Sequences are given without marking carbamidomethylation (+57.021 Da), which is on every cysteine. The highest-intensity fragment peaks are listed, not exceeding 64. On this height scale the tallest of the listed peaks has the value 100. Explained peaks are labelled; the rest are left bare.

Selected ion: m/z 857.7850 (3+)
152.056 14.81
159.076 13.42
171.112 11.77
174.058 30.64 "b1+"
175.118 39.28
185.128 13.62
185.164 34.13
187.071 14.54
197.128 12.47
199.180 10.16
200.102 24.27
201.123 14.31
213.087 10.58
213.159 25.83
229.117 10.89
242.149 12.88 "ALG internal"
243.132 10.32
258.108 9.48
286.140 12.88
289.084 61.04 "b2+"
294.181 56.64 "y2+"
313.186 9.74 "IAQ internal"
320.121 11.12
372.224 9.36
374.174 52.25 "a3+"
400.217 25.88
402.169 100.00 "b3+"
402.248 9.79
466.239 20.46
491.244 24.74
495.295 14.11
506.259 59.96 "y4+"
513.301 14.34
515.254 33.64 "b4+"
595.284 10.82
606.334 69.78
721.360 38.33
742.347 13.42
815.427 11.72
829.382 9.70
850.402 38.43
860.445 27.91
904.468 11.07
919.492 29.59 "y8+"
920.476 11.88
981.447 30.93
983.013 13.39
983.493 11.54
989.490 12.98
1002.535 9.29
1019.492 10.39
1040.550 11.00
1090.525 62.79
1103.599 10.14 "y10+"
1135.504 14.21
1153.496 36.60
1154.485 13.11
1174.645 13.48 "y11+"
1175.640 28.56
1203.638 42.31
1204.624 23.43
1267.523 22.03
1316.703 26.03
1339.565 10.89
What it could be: {"(ac)-MDLIAQLEAEQIAALGKDIPDFK": "90%"}
Monoisotopic mass: 2570.3302 Da | Precursor mass error: +1.2 ppm | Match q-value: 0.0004 | Protein: Large ribosomal subunit protein bL19 (rplS, Q5LNE8) | Protein's organism: Ruegeria pomeroyi | Precursor neutral mass: 2570.333 Da | Residues the ladder does not order: A5-I12, A14-L15, G16-I19, P20-D21, F22-K23

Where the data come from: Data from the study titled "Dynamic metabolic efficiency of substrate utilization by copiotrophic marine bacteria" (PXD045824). The study covers Alteromonas macleodii and Ruegeria pomeroyi DSS-3. Sample details: strain: DSS-3; material: cells; medium: glucose + acetate. Protein cleavage by trypsin. The spectra were recorded on Orbitrap Fusion.